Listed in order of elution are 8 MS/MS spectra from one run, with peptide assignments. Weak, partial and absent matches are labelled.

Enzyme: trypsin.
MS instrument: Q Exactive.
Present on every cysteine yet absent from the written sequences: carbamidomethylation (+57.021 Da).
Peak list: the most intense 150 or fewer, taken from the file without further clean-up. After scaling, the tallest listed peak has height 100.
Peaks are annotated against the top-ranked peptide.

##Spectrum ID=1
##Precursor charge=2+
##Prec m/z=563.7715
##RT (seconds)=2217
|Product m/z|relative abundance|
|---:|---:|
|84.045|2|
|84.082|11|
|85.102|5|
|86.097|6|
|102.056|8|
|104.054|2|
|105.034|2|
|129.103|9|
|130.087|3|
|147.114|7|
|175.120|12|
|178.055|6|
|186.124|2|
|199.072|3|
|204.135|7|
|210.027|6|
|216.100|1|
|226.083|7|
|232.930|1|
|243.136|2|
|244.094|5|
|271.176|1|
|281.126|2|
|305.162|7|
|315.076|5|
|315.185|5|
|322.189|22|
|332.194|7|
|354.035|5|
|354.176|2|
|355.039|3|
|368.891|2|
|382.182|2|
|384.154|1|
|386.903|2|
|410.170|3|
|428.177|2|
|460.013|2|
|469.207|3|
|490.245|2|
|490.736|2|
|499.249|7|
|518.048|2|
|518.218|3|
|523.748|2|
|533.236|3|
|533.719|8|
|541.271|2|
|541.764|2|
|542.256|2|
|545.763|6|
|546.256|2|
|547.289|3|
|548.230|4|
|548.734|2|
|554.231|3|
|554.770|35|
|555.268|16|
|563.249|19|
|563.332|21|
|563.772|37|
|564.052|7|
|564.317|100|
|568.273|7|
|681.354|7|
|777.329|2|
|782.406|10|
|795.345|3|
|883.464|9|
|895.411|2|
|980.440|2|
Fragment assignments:
147.11	y1 +K
204.14	y2 +G
332.19	y4 +GA
469.21	y5 +D[+21.9819]
568.27	y6 +V
681.35	y7 +I
782.41	y8 +T
883.46	y9 +T
499.25	y10(2+) +N
244.09	b2 +EN
795.35	b7
980.44	b10 +GAG
129.10	y1-H2O
130.09	y1-NH3
186.12	y2-H2O
490.25	y10-H2O(2+)
490.74	y10-NH3(2+)
226.08	b2-H2O
428.18	b4-H2O
541.27	b5-H2O
542.26	b5-NH3
777.33	b7-H2O
102.06	a1
216.10	a2
554.77	precursor-H2O(2+)
563.77	precursor(2+)
84.05	immonium E-H2O
84.08	immonium K-NH3
86.10	immonium L/I
555.27	precursor-H2O(2+)+i
Matches:
1) ENTTIVDGAGK and a sodium ion in place of a proton (+21.982 Da), position not fixed by the fragments (confidence 90%)

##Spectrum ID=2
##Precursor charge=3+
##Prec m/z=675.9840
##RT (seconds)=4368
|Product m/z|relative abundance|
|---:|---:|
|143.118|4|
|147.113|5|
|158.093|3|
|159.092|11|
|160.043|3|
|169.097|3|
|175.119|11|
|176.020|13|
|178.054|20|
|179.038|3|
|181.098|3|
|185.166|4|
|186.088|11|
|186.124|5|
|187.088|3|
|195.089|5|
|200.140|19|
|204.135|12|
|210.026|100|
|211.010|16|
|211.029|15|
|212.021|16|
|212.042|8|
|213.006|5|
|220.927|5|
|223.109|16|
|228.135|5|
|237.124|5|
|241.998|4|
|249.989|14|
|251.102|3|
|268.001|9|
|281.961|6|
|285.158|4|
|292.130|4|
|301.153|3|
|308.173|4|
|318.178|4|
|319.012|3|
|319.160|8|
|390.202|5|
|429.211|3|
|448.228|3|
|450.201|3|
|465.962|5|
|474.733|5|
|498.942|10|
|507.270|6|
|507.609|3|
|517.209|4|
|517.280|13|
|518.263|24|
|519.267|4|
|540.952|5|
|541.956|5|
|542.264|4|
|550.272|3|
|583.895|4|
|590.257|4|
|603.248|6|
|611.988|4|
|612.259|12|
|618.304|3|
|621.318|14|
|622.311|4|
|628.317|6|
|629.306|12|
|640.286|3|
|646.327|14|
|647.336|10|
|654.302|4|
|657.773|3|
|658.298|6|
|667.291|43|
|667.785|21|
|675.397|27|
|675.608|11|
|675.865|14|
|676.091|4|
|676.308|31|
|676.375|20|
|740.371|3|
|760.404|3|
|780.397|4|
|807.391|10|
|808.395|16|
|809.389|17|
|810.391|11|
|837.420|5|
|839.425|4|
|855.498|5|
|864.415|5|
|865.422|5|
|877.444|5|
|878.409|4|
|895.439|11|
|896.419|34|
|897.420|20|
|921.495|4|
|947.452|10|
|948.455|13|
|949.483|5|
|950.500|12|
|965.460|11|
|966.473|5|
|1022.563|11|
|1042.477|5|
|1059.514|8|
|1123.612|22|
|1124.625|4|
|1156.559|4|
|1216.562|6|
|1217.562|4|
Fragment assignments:
147.11	y1 +K
204.14	y2 +G
319.16	y3 +N[+0.9840]
518.26	y5 +AQ
646.33	y6 +Q
809.39	y7 +Y
896.42	y8 +S
550.27	b5
621.32	b6 +A
807.39	b7 +W
864.42	b8 +G
965.46	b9 +T
186.12	y2-H2O
301.15	y3-H2O
429.21	y4-H2O
878.41	y8-H2O
947.45	b9-H2O
948.46	b9-NH3
143.12	a2
450.20	int SYQA
159.09	immonium W
519.27	y5+i
647.34	y6+i
808.40	b7+i
810.39	y7+i
865.42	b8+i
897.42	y8+i
Matches:
1) IGQHNAWGTYSYQAQN[+0.9840]GK with an M+2 precursor (confidence 65%)
2) IGQHNAWGTYSYQ[+0.9840]AQNGK with an M+2 precursor (confidence 15%)
3) IGQHNAWGTYSYQAQ[+0.9840]NGK with an M+2 precursor (confidence 5%)

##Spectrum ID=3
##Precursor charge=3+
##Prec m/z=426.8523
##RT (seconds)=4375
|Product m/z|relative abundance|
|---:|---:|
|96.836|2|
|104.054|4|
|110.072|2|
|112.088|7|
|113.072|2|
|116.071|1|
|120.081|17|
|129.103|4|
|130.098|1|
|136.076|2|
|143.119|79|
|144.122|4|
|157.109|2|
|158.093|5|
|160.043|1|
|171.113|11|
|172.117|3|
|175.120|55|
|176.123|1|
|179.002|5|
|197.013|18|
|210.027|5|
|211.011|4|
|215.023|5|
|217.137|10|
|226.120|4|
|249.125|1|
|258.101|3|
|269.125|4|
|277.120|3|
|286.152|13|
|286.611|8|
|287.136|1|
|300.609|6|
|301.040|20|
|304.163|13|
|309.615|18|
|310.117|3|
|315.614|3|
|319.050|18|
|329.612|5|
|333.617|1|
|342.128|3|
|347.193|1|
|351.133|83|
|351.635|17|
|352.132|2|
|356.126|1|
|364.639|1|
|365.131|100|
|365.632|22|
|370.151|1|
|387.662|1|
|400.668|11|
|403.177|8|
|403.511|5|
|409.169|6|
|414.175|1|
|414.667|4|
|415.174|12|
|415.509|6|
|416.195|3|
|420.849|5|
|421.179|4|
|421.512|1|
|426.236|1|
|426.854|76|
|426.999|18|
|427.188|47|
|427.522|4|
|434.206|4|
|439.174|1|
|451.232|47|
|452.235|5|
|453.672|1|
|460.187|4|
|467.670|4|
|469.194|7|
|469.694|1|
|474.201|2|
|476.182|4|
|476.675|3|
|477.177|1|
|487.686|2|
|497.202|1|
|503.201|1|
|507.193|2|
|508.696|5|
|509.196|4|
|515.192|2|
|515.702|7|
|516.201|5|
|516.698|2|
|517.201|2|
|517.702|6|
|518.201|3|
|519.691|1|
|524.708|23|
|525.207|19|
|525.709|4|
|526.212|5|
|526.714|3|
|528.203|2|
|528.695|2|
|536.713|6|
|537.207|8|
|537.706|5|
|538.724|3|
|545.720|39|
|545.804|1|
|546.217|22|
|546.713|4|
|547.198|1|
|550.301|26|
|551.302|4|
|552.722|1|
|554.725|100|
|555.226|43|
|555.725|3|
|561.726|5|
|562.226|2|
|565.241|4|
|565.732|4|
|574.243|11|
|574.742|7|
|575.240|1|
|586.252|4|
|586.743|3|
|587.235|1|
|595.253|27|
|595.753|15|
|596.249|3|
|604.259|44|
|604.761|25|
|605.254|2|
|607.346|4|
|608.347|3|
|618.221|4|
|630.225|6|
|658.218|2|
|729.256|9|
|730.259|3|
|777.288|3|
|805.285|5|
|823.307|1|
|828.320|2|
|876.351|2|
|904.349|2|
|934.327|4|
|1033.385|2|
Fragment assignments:
175.12	y1 +R
304.16	y2 +E
451.23	y3 +F
226.12	y3(2+)
550.30	y4 +V
387.66	y6(2+) +GE[+37.9469]
469.19	y7(2+) +Y
554.73	y9(2+) +GN
370.15	y9(3+)
604.26	y10(2+) +V
403.18	y10(3+)
171.11	b2 +AV
729.26	b7
828.32	b8 +V
157.11	y1-H2O
158.09	y1-NH3
286.15	y2-H2O
287.14	y2-NH3
434.21	y3-NH3
460.19	y7-H2O(2+)
517.70	y8-NH3(2+)
545.72	y9-H2O(2+)
595.25	y10-H2O(2+)
143.12	a2
420.85	precursor-H2O(3+)
426.85	precursor(3+)
249.13	int FE-CO
277.12	int FE
112.09	immonium R-NH3
120.08	immonium F
136.08	immonium Y
144.12	a2+i
172.12	b2+i
176.12	y1+i
403.51	y10(3+)+i
427.19	precursor(3+)+i
427.52	precursor(3+)+2i
452.24	y3+i
469.69	y7(2+)+i
518.20	y8-NH3(2+)+i
546.22	y9-H2O(2+)+i
551.30	y4+i
555.23	y9(2+)+i
555.73	y9(2+)+2i
595.75	y10-H2O(2+)+i
596.25	y10-H2O(2+)+2i
604.76	y10(2+)+i
730.26	b7+i
Matches:
1) AVGNYGEVFER plus a calcium ion in place of two protons (+37.947 Da), site not determined (confidence 90%)

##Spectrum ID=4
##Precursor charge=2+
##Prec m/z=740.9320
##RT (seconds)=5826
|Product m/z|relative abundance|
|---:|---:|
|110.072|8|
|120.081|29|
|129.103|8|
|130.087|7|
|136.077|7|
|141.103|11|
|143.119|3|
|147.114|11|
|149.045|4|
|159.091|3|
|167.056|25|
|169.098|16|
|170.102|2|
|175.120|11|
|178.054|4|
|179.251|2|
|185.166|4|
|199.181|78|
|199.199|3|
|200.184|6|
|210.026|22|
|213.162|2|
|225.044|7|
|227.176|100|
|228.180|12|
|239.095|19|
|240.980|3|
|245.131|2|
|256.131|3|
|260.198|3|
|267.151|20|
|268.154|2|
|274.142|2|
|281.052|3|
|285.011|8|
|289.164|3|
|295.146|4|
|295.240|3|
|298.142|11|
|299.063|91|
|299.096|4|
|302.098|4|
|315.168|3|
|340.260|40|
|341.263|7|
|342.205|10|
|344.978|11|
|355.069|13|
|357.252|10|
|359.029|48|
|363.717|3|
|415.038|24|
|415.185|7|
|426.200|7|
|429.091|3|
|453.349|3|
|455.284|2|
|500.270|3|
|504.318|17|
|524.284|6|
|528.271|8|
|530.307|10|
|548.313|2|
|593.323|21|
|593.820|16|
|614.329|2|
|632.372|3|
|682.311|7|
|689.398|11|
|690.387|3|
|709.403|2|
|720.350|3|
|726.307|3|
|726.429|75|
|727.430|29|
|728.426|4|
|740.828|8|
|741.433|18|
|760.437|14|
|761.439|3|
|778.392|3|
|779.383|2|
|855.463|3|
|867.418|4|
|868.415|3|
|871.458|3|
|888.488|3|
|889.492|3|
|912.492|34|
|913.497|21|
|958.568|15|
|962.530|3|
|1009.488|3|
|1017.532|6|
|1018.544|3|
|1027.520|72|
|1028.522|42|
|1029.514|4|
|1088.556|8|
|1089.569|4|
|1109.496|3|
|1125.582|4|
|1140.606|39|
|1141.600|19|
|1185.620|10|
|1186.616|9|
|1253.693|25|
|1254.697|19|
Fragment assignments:
175.12	y1 +R
289.16	y2 +N
530.31	y5 +GAI
726.43	y7 +PV
363.72	y7(2+)
912.49	y9 +GE
1027.52	y10 +D
1140.61	y11 +I
1253.69	y12 +L
227.18	b2 +II
340.26	b3 +L
453.35	b4 +I
709.40	y7-NH3
199.18	a2
302.10	int DGE
342.21	int LID
415.19	int IDGE
200.18	a2+i
228.18	b2+i
341.26	b3+i
727.43	y7+i
728.43	y7+2i
913.50	y9+i
1028.52	y10+i
1141.60	y11+i
1254.70	y12+i
Matches:
1) IILIDGEPVGAINR with an M+1 precursor (confidence 99%)

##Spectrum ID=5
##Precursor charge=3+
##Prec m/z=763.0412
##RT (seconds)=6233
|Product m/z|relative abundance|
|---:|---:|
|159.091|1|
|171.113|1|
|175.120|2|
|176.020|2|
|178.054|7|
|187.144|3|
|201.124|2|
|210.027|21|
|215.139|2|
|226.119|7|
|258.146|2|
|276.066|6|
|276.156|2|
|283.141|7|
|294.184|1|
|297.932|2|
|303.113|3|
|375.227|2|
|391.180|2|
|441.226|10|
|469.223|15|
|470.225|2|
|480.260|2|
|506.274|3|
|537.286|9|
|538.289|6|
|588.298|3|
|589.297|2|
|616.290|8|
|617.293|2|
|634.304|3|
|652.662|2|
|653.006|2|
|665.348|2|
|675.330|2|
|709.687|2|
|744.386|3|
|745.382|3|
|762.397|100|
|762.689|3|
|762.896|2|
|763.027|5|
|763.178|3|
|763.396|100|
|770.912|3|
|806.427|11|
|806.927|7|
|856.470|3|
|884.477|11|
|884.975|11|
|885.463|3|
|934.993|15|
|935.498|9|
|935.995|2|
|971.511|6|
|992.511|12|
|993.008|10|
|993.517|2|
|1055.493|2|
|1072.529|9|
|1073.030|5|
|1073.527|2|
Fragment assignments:
276.16	y2 +EK
375.23	y3 +V
770.91	y13(2+)
806.43	y14(2+) +A
884.48	y16(2+) +GV
934.99	y17(2+) +T
992.51	y18(2+) +D
1072.53	y19(2+) +C
303.11	b3 +AAC
258.15	y2-H2O
1055.49	y9-H2O
806.93	y14(2+)+i
884.98	y16(2+)+i
935.50	y17(2+)+i
936.00	y17(2+)+2i
993.01	y18(2+)+i
993.52	y18(2+)+2i
1073.03	y19(2+)+i
1073.53	y19(2+)+2i
Matches:
1) AACDTGVATRPITDFTAYVEK with an M+1 precursor (confidence 90%)

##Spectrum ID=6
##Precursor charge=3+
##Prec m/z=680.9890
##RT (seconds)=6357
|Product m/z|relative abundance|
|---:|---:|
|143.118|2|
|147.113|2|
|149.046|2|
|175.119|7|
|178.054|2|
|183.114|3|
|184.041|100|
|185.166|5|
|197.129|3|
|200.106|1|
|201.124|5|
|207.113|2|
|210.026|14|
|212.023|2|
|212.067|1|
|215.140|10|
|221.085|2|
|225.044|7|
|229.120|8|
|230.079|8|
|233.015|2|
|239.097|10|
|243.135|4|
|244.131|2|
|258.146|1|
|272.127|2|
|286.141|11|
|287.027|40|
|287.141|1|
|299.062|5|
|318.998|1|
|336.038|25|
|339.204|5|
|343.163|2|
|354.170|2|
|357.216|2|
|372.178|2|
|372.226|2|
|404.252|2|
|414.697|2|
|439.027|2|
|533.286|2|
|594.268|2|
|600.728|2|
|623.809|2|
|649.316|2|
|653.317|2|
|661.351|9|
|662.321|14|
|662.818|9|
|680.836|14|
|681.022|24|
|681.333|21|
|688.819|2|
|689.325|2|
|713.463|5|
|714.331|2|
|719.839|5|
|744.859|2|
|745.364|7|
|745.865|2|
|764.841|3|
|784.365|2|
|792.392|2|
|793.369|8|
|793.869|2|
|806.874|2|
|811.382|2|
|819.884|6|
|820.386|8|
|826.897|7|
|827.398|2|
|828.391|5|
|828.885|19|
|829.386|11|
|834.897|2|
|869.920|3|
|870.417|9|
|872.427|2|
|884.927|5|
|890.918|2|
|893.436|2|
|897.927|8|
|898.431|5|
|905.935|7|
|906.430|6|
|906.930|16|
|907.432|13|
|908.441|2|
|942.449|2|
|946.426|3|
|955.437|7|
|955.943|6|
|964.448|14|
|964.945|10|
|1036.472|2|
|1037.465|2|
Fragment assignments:
147.11	y1 +K
404.25	y4 +LGS
713.46	y7 +PLV
662.32	y14(2+)
719.84	y15(2+) +D
793.37	y16(2+) +F
828.89	y17(2+) +A
906.93	y19(2+) +GV
964.45	y20(2+) +D
229.12	b2 +ID
286.14	b3 +G
653.32	y14-H2O(2+)
784.37	y16-H2O(2+)
819.88	y17-H2O(2+)
897.93	y19-H2O(2+)
955.44	y20-H2O(2+)
201.12	a2
258.15	a3
230.08	int DGG
272.13	int DGV
339.20	int QPL
343.16	int DGVA
357.22	int VLGS
662.82	y14(2+)+i
793.87	y16(2+)+i
820.39	y17-H2O(2+)+i
829.39	y17(2+)+i
898.43	y19-H2O(2+)+i
907.43	y19(2+)+i
955.94	y20-H2O(2+)+i
964.95	y20(2+)+i
Matches:
1) IDGVAFDGGTGGDQPLVLGSK + a calcium ion in place of two protons (+37.947 Da) (site open) (confidence 90%)

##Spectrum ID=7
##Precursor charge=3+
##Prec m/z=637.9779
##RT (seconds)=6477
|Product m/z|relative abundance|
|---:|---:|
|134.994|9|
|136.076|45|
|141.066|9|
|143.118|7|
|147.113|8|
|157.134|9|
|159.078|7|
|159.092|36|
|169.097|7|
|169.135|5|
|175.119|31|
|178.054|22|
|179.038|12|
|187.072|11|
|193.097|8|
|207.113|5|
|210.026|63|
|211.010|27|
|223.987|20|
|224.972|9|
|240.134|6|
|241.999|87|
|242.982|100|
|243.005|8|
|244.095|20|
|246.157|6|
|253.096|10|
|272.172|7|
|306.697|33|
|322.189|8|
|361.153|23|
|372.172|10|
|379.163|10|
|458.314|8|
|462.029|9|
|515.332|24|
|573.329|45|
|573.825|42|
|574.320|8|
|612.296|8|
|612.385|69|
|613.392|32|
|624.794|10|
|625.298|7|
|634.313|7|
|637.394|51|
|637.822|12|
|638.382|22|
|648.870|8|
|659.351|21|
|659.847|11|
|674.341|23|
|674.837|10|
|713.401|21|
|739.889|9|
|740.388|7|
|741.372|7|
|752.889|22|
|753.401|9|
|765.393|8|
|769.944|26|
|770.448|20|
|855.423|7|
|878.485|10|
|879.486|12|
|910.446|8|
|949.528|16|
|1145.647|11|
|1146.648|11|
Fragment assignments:
175.12	y1 +R
322.19	y2 +F
765.39	y6
878.49	y7 +L
949.53	y8 +A
1145.65	y10 +PV
573.33	y10(2+)
659.35	y12(2+) +GD
187.07	b2 +AD
244.10	b3 +G
159.08	a2
136.08	immonium Y
159.09	immonium W
659.85	y12(2+)+i
879.49	y7+i
1146.65	y10+i
Matches:
1) ADGYWGDPVALDKAEFR with an M+2 precursor (confidence 99%)

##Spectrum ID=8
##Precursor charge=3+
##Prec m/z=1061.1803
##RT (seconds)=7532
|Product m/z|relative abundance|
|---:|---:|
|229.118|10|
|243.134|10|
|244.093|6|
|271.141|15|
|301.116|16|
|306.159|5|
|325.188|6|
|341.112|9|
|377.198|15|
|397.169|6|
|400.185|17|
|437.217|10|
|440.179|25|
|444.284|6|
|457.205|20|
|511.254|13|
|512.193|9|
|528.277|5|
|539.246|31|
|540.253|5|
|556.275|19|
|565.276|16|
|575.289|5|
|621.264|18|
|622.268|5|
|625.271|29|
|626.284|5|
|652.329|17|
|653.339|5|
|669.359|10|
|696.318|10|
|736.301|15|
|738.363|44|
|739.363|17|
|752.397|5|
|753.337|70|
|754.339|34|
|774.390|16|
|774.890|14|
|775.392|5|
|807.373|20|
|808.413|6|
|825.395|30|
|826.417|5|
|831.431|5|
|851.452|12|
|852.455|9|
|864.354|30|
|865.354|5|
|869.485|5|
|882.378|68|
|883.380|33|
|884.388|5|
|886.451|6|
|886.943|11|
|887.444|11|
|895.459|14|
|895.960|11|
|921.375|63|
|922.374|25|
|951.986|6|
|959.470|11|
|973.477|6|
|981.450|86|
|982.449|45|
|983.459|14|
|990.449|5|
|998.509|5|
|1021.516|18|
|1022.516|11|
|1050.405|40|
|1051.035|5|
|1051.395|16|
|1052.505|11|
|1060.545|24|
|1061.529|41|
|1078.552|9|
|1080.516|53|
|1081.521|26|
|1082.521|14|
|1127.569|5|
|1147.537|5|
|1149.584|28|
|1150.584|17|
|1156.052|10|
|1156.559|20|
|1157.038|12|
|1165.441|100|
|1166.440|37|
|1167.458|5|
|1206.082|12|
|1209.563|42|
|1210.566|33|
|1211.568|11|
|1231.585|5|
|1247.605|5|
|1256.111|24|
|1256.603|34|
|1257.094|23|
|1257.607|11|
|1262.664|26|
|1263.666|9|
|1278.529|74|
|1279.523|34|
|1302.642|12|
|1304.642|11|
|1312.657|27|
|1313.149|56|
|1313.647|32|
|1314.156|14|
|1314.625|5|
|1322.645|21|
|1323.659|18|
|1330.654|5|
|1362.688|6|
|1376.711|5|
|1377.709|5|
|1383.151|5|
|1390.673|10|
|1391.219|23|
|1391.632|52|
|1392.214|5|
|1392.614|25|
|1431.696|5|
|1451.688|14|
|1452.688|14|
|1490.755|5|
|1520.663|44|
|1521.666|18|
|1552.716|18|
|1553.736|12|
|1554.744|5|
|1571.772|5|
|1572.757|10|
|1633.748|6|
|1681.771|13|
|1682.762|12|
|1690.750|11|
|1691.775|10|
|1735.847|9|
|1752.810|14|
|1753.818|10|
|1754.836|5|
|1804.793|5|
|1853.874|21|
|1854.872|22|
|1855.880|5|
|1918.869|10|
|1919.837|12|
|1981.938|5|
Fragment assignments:
306.16	y2 +MR
377.20	y3 +A
621.26	y5 +ED
736.30	y6 +D
864.35	y8 +GA
921.38	y9 +G
1050.41	y10 +E
1165.44	y11 +D
1278.53	y12 +L
1391.63	y13 +L
696.32	y13(2+)
1520.66	y14 +E
1633.75	y15 +L
1690.75	y16 +G
1804.79	y17 +N
1918.87	y18 +N
1080.52	y21(2+) +GAI
397.17	b3 +VCH
512.19	b4 +D
625.27	b5 +I
738.36	b6 +I
825.40	b7 +S
1021.52	b9 +PV
511.25	b9(2+)
1078.55	b10 +G
1149.58	b11 +A
575.29	b11(2+)
1262.66	b12 +I
1376.71	b13 +N
1490.76	b14 +N
774.39	b15(2+) +G
895.46	b17(2+) +LE
951.99	b18(2+) +L
807.37	b7-H2O
886.45	b17-H2O(2+)
886.94	b17-NH3(2+)
229.12	int DI
243.13	int LE
244.09	int EGG
301.12	int GGAD
325.19	int PVGA
622.27	y5+i
739.36	b6+i
774.89	b15(2+)+i
775.39	b15(2+)+2i
865.35	y8+i
887.44	b17-NH3(2+)+i
895.96	b17(2+)+i
922.37	y9+i
1022.52	b9+i
1150.58	b11+i
1166.44	y11+i
1263.67	b12+i
1279.52	y12+i
1377.71	b13+i
1521.67	y14+i
Matches:
1) VCHDIISPVGAINNGLELLDEGGADEDAMR with an M+1 precursor (confidence 90%)